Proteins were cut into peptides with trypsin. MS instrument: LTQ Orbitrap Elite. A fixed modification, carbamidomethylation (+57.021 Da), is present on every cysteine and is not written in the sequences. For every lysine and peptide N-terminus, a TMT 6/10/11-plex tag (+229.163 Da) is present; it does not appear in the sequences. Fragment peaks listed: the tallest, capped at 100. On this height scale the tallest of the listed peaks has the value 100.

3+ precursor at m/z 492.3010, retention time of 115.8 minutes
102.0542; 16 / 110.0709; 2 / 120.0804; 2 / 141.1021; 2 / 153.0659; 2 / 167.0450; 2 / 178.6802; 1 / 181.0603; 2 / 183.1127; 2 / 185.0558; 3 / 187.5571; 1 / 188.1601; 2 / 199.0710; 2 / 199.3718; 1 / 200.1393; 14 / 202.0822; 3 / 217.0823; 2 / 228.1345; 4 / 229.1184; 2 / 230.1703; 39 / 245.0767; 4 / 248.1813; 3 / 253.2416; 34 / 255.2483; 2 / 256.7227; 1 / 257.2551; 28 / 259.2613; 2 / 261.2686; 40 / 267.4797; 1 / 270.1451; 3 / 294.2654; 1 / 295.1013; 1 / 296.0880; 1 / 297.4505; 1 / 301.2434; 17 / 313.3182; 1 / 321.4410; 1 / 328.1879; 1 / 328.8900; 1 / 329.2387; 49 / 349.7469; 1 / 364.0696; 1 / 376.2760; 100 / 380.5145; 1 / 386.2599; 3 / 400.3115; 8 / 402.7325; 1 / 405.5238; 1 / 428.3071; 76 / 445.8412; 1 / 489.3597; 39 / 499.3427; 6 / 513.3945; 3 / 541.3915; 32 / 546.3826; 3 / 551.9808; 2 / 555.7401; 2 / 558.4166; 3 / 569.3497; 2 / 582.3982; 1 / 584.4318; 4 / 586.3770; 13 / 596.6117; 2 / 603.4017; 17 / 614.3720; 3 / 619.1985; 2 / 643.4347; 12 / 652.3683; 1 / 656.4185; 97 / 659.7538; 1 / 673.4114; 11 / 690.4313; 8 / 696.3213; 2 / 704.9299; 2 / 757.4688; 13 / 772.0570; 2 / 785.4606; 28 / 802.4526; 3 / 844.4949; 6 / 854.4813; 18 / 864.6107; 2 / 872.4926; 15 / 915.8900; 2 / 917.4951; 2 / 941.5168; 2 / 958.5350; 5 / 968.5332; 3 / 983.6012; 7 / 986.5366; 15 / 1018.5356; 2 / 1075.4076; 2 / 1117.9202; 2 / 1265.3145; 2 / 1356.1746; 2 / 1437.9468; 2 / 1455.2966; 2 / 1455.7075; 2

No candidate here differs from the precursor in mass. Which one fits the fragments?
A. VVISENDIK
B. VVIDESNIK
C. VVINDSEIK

B: VVIDESNIK.

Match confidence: high, 99%
Matched peaks:
102.0542  imm. E
199.0710  int. ES-H2O
200.1393  int. NI-CO
202.0822  int. SN
217.0823  int. ES
228.1345  int. NI
229.1184  int. ID
230.1703  tag ion
245.0767  int. DE
301.2434  a1
328.1879  int. VID
329.2387  b1
376.2760  y1
400.3115  a2
428.3071  b2
489.3597  y2
513.3945  a3
541.3915  b3
586.3770  y3-NH3
603.4017  y3
656.4185  b4
673.4114  y4-NH3
690.4313  y4
757.4688  a5
785.4606  b5
802.4526  y5-NH3
844.4949  a6
854.4813  b6-H2O
872.4926  b6
958.5350  a7
968.5332  b7-H2O
986.5366  b7